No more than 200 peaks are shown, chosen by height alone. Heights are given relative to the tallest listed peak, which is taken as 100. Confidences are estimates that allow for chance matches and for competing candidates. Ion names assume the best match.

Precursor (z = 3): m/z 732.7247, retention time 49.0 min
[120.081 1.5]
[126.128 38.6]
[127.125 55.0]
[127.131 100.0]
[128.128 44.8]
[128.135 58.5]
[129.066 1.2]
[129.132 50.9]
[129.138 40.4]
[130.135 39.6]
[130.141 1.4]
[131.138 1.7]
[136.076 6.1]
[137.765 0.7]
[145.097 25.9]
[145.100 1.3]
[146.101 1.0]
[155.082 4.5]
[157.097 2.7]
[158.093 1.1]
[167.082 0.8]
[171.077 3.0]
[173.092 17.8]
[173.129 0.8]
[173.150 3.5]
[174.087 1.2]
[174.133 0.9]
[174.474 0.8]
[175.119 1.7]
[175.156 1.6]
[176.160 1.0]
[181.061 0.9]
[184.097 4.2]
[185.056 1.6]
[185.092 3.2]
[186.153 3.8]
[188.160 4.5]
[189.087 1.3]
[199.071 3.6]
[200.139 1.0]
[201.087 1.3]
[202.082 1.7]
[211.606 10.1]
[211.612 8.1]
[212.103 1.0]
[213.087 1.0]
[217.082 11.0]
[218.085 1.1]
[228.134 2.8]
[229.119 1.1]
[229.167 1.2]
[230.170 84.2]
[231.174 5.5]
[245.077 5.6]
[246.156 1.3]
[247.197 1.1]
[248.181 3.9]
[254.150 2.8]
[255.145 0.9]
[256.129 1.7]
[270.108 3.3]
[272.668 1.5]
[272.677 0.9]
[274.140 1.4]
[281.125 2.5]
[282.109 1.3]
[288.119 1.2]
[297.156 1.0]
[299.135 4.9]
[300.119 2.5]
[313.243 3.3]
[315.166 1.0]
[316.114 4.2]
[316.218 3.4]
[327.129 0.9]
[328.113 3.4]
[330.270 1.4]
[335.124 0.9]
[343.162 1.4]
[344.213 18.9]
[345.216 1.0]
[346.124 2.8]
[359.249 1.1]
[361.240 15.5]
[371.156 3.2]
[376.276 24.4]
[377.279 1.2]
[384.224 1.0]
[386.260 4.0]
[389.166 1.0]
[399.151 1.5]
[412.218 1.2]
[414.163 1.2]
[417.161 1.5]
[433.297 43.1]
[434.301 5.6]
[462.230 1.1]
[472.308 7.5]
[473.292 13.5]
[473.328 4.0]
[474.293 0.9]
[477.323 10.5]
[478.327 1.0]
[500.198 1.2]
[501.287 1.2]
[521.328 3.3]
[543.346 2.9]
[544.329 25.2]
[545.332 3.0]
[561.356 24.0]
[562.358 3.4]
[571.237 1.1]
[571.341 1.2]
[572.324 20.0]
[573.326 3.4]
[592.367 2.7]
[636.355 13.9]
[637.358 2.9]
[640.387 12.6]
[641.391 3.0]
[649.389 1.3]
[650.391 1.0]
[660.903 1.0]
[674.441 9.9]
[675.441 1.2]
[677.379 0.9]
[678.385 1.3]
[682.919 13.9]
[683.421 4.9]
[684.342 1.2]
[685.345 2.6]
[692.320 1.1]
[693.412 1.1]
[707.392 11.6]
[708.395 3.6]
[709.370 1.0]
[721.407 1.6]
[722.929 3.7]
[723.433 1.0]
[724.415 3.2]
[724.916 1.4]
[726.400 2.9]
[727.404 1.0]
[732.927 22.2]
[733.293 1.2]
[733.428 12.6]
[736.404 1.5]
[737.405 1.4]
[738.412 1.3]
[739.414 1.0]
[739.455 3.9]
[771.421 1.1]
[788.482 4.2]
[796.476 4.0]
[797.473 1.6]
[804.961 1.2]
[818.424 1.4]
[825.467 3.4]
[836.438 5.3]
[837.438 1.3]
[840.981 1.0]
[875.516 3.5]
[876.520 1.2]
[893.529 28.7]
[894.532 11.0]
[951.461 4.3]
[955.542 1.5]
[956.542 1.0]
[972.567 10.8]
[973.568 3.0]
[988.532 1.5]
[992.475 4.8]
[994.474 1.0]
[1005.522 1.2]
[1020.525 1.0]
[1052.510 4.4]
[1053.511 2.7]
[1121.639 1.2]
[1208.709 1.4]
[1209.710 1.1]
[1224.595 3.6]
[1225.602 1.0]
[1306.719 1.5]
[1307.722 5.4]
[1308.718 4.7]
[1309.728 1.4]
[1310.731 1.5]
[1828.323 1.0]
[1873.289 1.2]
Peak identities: 126.128 = reporter ion, 127.125 = reporter ion, 127.131 = reporter ion, 128.128 = reporter ion, 128.135 = reporter ion, 129.132 = reporter ion, 129.138 = reporter ion, 130.135 = reporter ion, 130.141 = reporter ion, 131.138 = reporter ion, 136.076 = imm(Y), 145.097 = a2, 146.101 = a2 13C, 155.082 = b2-H2O, 173.092 = b2, 230.170 = tag ion, 231.174 = tag ion 13C, 256.129 = b3-H2O, 270.108 = internal-ATD-H2O, 272.668 = y3-NH3^2, 274.140 = b3, 281.125 = internal-PSN-H2O, 282.109 = internal-DPS-H2O, 288.119 = internal-ATD, 297.156 = internal-SNL-H2O, 299.135 = internal-PSN, 300.119 = internal-DPS, 315.166 = internal-SNL, 316.114 = internal-DEA, 328.113 = internal-TDE-H2O, 346.124 = internal-TDE, 359.249 = y1-NH3, 371.156 = b4-H2O, 376.276 = y1, 377.279 = y1 13C, 389.166 = b4, 412.218 = internal-PSNL, 414.163 = internal-DPSN, 417.161 = internal-ATDE, 433.297 = y2, 434.301 = y2 13C, 500.198 = b5-H2O, 543.346 = y3-H2O, 544.329 = y3-NH3, 545.332 = y3-NH3 13C, 561.356 = y3, 562.358 = y3 13C, 571.237 = b6-H2O, 592.367 = internal-AYK[TMT6plex], 636.355 = internal-YK[TMT6plex]D, 637.358 = internal-YK[TMT6plex]D 13C, 674.441 = y4, 675.441 = y4 13C, 707.392 = internal-AYK[TMT6plex]D, 708.395 = internal-AYK[TMT6plex]D 13C, 721.407 = internal-EAYK[TMT6plex], 722.929 = y9^2, 723.433 = y9^2 13C, 788.482 = y5, 875.516 = y6, 876.520 = y6 13C, 955.542 = y7-NH3, 956.542 = y7-NH3 13C, 972.567 = y7, 973.568 = y7 13C, 1224.595 = b9, 1225.602 = b9 13C
Candidates:
1. TATDEAYK[TMT6plex]DPSNLQGK[TMT6plex] (99%)
Modified residues: a TMT 6/10/11-plex tag on K8 and a TMT 6/10/11-plex tag on K16
Theoretical neutral mass: 2195.1476 Da
Precursor mass error: +2.1 ppm
Matched intensity: 66%
Bonds covered: 11 of 15
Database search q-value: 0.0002
Species: Mus musculus
Neutral mass: 2195.152 Da
Order not shown by the fragments: T1-A2, E5-Y7, K8-D9

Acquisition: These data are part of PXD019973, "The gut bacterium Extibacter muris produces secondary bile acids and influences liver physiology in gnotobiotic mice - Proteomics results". Sample: Mus musculus. Conditions of this sample: material: liver. Digestion protease: trypsin. MS/MS acquired on Q Exactive HF.